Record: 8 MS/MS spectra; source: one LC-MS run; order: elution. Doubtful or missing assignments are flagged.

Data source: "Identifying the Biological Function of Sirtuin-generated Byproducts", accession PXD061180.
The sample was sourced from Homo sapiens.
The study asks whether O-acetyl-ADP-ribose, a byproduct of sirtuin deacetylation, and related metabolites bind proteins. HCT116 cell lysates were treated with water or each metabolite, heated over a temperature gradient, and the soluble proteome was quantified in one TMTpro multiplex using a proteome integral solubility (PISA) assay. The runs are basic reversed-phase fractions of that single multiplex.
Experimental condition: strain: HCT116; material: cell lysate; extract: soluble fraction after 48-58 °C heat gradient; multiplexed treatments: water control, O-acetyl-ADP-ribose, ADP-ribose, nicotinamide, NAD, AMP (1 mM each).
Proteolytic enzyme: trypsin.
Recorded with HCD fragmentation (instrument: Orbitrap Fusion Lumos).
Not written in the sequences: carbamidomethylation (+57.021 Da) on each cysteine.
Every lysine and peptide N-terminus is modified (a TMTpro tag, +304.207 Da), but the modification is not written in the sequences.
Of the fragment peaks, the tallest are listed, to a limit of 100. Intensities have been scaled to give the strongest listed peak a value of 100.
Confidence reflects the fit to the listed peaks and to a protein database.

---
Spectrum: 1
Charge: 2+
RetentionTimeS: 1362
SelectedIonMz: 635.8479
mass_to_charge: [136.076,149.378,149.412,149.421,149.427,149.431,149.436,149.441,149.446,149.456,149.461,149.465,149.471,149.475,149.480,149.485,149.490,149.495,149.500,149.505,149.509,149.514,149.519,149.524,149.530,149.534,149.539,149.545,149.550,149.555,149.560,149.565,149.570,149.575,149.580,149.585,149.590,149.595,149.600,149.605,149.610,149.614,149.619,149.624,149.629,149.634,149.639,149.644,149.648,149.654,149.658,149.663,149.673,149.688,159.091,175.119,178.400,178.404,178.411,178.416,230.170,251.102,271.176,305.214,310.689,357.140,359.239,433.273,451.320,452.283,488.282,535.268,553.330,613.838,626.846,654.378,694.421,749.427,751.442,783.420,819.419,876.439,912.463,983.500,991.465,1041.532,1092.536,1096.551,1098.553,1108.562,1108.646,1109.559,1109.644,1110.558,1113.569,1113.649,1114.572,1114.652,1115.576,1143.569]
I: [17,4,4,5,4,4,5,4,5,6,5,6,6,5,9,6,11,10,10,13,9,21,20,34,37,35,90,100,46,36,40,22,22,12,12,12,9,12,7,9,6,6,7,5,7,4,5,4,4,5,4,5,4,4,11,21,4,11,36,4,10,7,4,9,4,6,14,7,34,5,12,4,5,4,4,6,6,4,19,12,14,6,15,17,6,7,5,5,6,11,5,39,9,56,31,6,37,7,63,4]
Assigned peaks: 175.119 y1, 359.239 y3, 488.282 y4, 819.419 y7, 452.283 b1, 553.330 b2, 654.378 b3, 783.420 b4, 912.463 b5, 983.500 b6, 271.176 y2-NH3, 626.846 parent-H2O^2+, 305.214 tag ion
Assignment: FTTEEALR, probability 85%
Cleavages seen: 7 of 7

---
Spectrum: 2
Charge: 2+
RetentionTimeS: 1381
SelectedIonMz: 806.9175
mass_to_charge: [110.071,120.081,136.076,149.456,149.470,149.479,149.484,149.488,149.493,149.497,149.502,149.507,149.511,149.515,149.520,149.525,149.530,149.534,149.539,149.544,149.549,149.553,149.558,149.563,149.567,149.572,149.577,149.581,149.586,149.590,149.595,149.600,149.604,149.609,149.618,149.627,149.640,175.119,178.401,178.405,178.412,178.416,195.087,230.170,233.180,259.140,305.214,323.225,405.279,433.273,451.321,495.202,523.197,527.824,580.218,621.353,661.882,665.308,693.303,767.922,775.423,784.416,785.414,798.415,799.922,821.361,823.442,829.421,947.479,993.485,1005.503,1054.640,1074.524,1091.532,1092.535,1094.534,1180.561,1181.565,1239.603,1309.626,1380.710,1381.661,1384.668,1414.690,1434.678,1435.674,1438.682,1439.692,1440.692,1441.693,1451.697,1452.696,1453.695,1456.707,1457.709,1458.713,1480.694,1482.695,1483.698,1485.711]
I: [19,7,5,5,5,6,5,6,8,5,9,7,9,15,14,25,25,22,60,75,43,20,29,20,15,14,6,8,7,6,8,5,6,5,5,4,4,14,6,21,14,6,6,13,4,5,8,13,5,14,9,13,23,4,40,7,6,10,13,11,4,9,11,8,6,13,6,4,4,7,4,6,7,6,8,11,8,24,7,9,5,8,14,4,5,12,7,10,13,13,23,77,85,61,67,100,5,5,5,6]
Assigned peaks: 175.119 y1, 829.421 y7, 1180.561 y10, 433.273 b1, 621.353 b3, 784.416 b4, 947.479 b5, 1091.532 b7, 259.140 y2-NH3, 405.279 a1, 120.081 imm. F, 136.076 imm. Y, 305.214 tag ion
Assignment: QSTYYGSFVTR, probability 70%

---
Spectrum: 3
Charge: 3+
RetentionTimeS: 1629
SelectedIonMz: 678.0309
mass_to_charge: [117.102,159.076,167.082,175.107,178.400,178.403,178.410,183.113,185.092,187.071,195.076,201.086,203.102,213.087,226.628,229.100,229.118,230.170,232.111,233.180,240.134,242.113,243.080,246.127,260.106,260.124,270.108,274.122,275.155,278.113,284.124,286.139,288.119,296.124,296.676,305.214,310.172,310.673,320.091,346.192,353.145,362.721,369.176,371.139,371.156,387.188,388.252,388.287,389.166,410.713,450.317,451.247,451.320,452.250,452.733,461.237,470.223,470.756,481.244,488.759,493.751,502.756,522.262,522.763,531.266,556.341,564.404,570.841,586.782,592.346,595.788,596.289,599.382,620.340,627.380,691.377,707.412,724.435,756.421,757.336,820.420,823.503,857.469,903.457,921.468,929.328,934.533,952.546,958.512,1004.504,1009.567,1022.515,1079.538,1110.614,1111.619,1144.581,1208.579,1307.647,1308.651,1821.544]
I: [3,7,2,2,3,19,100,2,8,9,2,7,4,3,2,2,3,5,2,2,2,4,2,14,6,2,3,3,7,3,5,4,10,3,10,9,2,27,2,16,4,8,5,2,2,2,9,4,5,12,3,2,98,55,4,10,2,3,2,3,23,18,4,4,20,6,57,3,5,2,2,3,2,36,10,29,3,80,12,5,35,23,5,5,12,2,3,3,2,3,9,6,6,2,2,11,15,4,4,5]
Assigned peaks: 451.320 y1, 564.404 y2, 724.435 y3, 362.721 y3^2+, 823.503 y4, 952.546 y5, 1009.567 y6, 1110.614 y7, 452.250 b1, 620.340 b3, 691.377 b4, 820.420 b5, 921.468 b6, 1022.515 b7, 1079.538 b8, 1208.579 b9, 1307.647 b10, 707.412 y3-NH3, 934.533 y5-H2O, 556.341 b3-CH4SO, 627.380 b4-CH4SO, 756.421 b5-CH4SO, 857.469 b6-CH4SO, 903.457 b6-H2O, 958.512 b7-CH4SO, 1004.504 b7-H2O, 1144.581 b9-CH4SO, 592.346 a3, 159.076 internal-TG, 175.107 internal-TT-CO, 185.092 internal-TT-H2O, 187.071 internal-GE, 201.086 internal-AE, 203.102 internal-TT, 229.118 internal-EV, 232.111 internal-VC-CO, 240.134 internal-PAA, 242.113 internal-TTG-H2O, 246.127 internal-CL-CO, 260.106 internal-VC, 260.124 internal-TTG, 270.108 internal-TGE-H2O, 274.122 internal-CL, 286.139 internal-GEV, 288.119 internal-TGE, 369.176 internal-PAAE, 387.188 internal-TGEV, 389.166 internal-ETTG, 470.223 internal-PAAET, 305.214 tag ion, 1111.619 y7 M+1, 1308.651 b10 M+1
Assignment: M[+15.9949]PAAETTGEVCLK picked at isotope +1, probability 99%
Cleavages seen: 11 of 12

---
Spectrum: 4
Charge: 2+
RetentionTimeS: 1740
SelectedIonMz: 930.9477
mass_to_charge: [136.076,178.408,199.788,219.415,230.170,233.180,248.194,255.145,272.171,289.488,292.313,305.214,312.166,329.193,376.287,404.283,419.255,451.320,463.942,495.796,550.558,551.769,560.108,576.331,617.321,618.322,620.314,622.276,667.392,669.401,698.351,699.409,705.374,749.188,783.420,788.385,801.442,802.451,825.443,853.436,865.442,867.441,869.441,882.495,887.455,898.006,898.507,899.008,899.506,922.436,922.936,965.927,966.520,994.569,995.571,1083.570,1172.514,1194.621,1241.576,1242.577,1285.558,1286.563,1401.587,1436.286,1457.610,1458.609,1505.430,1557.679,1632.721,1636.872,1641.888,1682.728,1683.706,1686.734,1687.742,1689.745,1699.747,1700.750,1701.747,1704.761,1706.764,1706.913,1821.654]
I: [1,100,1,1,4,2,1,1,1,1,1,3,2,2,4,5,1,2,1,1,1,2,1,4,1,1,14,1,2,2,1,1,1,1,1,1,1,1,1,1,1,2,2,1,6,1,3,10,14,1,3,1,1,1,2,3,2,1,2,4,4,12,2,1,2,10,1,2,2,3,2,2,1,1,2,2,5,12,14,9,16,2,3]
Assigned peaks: 272.171 y2, 329.193 y3, 620.314 y5, 1285.558 y10, 1457.610 y12, 404.283 b1, 576.331 b3, 853.436 b5, 966.520 b6, 1241.576 b8, 255.145 y2-NH3, 312.166 y3-NH3, 376.287 a1, 825.443 a5, 922.436 parent-NH3^2+, 136.076 imm. Y, 305.214 tag ion
Assignment: VGDNYLCDYQGPR, probability 90%
Cleavages seen: 7 of 12

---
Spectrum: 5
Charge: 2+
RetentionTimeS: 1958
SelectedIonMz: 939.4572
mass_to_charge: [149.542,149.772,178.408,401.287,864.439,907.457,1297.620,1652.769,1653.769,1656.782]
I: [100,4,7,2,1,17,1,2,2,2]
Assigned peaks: 401.287 y3, 1297.620 y12, 907.457 parent-CH4SO^2+
Assignment: M[+15.9949]EYCGAGSVSDIIR, probability 60%

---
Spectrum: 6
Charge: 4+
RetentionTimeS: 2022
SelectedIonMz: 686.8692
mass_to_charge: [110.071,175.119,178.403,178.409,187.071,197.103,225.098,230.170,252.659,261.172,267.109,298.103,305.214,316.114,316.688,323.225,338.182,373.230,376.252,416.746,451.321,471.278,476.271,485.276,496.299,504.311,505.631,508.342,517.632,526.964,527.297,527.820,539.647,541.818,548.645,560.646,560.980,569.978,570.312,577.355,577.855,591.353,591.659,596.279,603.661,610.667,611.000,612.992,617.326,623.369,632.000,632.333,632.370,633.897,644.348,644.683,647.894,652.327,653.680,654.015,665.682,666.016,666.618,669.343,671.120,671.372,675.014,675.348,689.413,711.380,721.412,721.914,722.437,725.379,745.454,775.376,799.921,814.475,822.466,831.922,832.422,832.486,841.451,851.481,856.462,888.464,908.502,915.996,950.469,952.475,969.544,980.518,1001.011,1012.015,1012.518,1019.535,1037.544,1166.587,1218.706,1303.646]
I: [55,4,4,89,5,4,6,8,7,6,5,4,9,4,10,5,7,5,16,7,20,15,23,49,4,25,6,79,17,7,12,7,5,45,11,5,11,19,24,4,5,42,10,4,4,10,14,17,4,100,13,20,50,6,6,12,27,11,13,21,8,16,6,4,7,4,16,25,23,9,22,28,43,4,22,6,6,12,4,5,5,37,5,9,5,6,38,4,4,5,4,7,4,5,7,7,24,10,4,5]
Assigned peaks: 451.321 y1, 508.342 y2, 623.369 y3, 722.437 y4, 851.481 y5, 908.502 y6, 1037.544 y7, 1166.587 y8, 1303.646 y9, 652.327 y9^2+, 831.922 y12^2+, 888.464 y13^2+, 376.252 b1, 504.311 b2, 632.370 b3, 745.454 b4, 832.486 b5, 969.544 b6, 485.276 b6^2+, 541.818 b7^2+, 591.353 b8^2+, 647.894 b9^2+, 721.412 b10^2+, 526.964 b11^3+, 569.978 b12^3+, 612.992 b13^3+, 632.000 b14^3+, 1012.015 b15^2+, 675.014 b15^3+, 1019.535 y7-H2O, 799.921 y12-CH4SO^2+, 856.462 y13-CH4SO^2+, 814.475 b5-H2O, 476.271 b6-H2O^2+, 187.071 internal-EG, 197.103 internal-SH-CO, 225.098 internal-SH, 267.109 internal-HE, 298.103 internal-EEG-H2O, 316.114 internal-EEG, 338.182 internal-ISH, 110.071 imm. H, 305.214 tag ion, 527.297 b11^3+ M+1, 570.312 b12^3+ M+1, 632.333 b14^3+ M+1, 675.348 b15^3+ M+1, 721.914 b10^2+ M+1, 832.422 y12^2+ M+1, 1012.518 b15^2+ M+1
Assignment: AQQISHLVIM[+15.9949]HEEGEVDGK, probability 99%
Cleavages seen: 18 of 18

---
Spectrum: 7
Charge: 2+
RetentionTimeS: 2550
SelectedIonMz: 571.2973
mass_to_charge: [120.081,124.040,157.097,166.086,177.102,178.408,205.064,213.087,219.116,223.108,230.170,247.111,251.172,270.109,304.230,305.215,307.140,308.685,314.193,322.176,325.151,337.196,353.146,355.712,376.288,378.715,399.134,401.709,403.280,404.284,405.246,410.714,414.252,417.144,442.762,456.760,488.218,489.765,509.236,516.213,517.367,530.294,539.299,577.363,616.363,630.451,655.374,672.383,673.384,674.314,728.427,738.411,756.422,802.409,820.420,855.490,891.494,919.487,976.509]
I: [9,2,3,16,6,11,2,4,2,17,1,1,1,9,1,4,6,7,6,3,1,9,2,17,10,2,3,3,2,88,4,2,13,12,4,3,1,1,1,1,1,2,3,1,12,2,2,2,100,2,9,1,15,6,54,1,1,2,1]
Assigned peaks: 166.086 y1, 223.108 y2, 322.176 y3, 404.284 b1, 616.363 b3, 673.384 b4, 820.420 b5, 919.487 b6, 976.509 b7, 674.314 y7-CH4SO, 655.374 b4-H2O, 756.422 b5-CH4SO, 802.409 b5-H2O, 855.490 b6-CH4SO, 376.288 a1, 891.494 a6, 539.299 parent-CH4SO^2+, 157.097 internal-VG, 205.064 internal-GM[+15.9949], 213.087 internal-PD, 219.116 internal-M[+15.9949]V-CO, 247.111 internal-M[+15.9949]V, 270.109 internal-PDG, 417.144 internal-PDGM[+15.9949], 516.213 internal-PDGM[+15.9949]V, 120.081 imm. F, 305.215 tag ion
Assignment: VPDGM[+15.9949]VGF, probability 99%
Cleavages seen: 6 of 7

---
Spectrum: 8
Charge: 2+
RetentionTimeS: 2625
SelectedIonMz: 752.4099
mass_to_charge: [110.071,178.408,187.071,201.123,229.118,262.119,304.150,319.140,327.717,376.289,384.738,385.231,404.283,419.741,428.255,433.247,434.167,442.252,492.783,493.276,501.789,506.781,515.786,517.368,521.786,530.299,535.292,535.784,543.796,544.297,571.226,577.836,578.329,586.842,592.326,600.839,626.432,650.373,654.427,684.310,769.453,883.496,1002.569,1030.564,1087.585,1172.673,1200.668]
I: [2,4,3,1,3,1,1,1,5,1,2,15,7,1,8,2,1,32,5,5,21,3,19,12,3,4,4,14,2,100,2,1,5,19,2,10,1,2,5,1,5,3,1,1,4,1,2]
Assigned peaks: 304.150 y3, 404.283 b1, 517.368 b2, 654.427 b3, 769.453 b4, 883.496 b5, 442.252 b5^2+, 1030.564 b6, 515.786 b6^2+, 1087.585 b7, 544.297 b7^2+, 1200.668 b8, 600.839 b8^2+, 650.373 b9^2+, 187.071 y2-H2O, 433.247 b5-H2O^2+, 506.781 b6-H2O^2+, 535.292 b7-H2O^2+, 535.784 b7-NH3^2+, 592.326 b8-NH3^2+, 376.289 a1, 626.432 a3, 1002.569 a6, 1172.673 a8, 201.123 internal-VE-CO, 229.118 internal-VE, 262.119 internal-NF, 319.140 internal-NFG, 434.167 internal-DNFG, 110.071 imm. H
Assignment: VIHDNFGIVEG, probability 99%
Cleavages seen: 9 of 10